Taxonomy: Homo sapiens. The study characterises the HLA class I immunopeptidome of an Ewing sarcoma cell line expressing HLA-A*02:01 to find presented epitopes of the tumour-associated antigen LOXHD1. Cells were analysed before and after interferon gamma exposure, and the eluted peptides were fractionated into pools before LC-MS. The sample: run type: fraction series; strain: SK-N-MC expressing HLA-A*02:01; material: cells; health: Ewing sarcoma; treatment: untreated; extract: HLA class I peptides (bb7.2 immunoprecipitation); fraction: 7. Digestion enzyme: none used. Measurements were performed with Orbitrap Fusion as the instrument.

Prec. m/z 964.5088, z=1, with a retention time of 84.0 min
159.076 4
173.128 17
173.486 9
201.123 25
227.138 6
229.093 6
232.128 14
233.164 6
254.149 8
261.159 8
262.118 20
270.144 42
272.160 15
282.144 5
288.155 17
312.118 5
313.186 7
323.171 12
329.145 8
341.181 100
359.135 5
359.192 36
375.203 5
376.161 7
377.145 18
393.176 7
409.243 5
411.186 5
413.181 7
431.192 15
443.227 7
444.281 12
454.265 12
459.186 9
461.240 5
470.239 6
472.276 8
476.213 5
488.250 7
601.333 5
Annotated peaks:
159.076  internal SA
173.128  a2
201.123  b2
229.093  internal NN
232.128  y2
233.164  internal IF-CO
254.149  internal LSA-H2O
261.159  internal IF
262.118  internal FN
272.160  internal LSA
288.155  b3
341.181  b4-H2O
359.192  b4
375.203  internal IFN
376.161  internal FNN
444.281  a5
454.265  b5-H2O
472.276  b5
476.213  y4-NH3
601.333  b6-H2O
Rank 1: SLSAIFNNV
Estimated confidence: secure
Other possibilities: n/a
Modified residues: none
Molecular formula: C43H69N11O14
Error: -1.1 ppm
Intensity explained: 63%
Measured neutral mass: 963.502 Da
Stretches of unproven order: S1-L2, F6-N7, N8-V9